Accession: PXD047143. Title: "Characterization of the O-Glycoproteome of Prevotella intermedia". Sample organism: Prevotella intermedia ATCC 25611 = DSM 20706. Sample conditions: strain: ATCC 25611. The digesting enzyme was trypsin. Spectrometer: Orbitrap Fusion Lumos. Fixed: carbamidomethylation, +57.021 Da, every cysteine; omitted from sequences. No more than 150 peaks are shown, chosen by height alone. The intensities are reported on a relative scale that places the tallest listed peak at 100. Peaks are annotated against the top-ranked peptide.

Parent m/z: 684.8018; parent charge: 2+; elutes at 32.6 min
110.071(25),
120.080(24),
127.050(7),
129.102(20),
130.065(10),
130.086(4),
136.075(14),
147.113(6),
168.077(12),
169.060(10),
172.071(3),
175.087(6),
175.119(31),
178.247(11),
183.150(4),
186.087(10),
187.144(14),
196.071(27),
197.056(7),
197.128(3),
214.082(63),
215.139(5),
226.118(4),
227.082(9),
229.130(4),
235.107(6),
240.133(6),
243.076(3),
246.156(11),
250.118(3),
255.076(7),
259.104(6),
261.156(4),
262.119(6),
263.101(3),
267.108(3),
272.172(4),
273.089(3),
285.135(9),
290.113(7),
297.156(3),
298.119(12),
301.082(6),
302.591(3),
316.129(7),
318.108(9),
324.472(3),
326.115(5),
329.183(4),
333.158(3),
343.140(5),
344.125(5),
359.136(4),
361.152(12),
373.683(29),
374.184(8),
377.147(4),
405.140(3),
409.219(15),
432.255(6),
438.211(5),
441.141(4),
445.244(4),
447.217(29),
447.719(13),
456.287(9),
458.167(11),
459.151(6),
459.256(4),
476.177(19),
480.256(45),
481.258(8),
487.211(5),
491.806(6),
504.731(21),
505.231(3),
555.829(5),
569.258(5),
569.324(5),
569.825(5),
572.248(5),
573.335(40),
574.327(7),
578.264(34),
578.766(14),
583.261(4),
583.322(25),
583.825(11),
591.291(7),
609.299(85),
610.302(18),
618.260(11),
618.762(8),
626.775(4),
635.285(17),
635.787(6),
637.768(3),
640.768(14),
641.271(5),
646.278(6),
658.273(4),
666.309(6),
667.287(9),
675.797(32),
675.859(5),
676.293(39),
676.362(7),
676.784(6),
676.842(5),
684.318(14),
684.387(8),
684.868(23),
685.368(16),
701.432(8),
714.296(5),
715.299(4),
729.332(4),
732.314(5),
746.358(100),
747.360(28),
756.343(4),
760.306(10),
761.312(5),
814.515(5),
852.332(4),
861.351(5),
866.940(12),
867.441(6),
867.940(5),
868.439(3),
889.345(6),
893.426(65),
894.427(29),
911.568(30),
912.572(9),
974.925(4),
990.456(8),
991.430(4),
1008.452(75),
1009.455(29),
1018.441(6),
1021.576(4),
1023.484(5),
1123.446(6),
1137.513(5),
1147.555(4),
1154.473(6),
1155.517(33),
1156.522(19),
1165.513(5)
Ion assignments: 110.071 -> imm. H; 120.080 -> imm. F; 136.075 -> imm. Y; 175.119 -> y1+; 186.087 -> a2+; 196.071 -> b2-H2O+; 197.056 -> b2-NH3+; 214.082 -> b2+; 229.130 -> y2-NH3+; 235.107 -> internal AY; 246.156 -> y2+; 262.119 -> internal NF; 263.101 -> internal FD; 267.108 -> internal HE; 285.135 -> internal FH; 333.158 -> a3+; 343.140 -> b3-H2O+; 344.125 -> b3-NH3+; 361.152 -> b3+; 373.683 -> y6++; 374.184 -> y6++ isotope; 377.147 -> internal NFD; 409.219 -> y3+; 438.211 -> y7-H2O++; 447.217 -> y7++; 447.719 -> y7++ isotope; 458.167 -> b4-H2O+; 459.151 -> b4-NH3+; 476.177 -> b4+; 480.256 -> y4+; 481.258 -> y4+ isotope; 504.731 -> y8++; 505.231 -> y8++ isotope; 569.258 -> y9-H2O++; 578.264 -> y9++; 578.766 -> y9++ isotope; 591.291 -> y5-H2O+; 609.299 -> y5+; 610.302 -> y5+ isotope; 626.775 -> y10-NH3++; 635.285 -> y10++; 635.787 -> y10++ isotope; 675.797 -> parent-H2O++; 676.293 -> parent-NH3++; 729.332 -> y6-NH3+; 732.314 -> a6+; 746.358 -> y6+; 747.360 -> y6+ isotope; 760.306 -> b6+; 761.312 -> b6+ isotope; 861.351 -> a7+; 889.345 -> b7+; 893.426 -> y7+; 894.427 -> y7+ isotope; 991.430 -> y8-NH3+; 1008.452 -> y8+; 1009.455 -> y8+ isotope; 1123.446 -> b9+; 1137.513 -> y9-H2O+; 1155.517 -> y9+; 1156.522 -> y9+ isotope
Best match: (ac)-GNFDFHEAYAR
Confidence: 65%
Other candidates: something else (prob. 35%)
Measured neutral mass: 1367.589 Da